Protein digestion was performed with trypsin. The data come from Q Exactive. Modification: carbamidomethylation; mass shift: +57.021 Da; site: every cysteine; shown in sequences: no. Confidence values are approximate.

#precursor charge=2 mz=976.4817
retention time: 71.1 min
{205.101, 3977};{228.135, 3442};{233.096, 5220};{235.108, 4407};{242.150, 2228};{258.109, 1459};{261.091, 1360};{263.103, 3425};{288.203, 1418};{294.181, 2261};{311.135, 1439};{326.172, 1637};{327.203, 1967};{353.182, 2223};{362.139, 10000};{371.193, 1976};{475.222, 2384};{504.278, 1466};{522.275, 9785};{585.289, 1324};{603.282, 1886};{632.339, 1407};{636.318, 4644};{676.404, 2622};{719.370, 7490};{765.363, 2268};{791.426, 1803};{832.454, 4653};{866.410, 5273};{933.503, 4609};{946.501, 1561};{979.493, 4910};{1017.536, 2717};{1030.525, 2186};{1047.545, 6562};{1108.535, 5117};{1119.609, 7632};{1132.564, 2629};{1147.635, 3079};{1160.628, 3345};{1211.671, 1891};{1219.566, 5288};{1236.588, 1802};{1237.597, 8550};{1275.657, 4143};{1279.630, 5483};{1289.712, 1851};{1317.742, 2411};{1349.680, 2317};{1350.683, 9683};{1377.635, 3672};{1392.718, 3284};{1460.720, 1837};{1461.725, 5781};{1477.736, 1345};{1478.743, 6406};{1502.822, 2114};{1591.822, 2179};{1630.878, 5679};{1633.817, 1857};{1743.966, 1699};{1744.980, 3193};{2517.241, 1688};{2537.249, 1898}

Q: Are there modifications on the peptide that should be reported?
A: Negative.

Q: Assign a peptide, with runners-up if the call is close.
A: TMEIQLQELTENPMFK
ID confidence: 0.99
Other contenders: none

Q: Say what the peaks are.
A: 294.18 (y2), 522.28 (y4), 636.32 (y5), 765.36 (y6), 866.41 (y7), 979.49 (y8), 1108.54 (y9), 1236.59 (y10), 1349.68 (y11), 1477.74 (y12), 233.10 (b2), 362.14 (b3), 475.22 (b4), 603.28 (b5), 1219.57 (y10-NH3), 1460.72 (y12-NH3), 205.10 (a2), 353.18 (internal EIQ-H2O), 371.19 (internal EIQ)

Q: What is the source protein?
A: IrrE N-terminal-like domain-containing protein (TPHV1_30112, A0A0B7GXA6, Treponema phagedenis), residues 48 to 63 (not unique: other genes encoding it, 1).

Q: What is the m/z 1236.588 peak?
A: m/z 1236.588 represents y10, namely the last 10 residues (QELTENPMFK), charge 1+.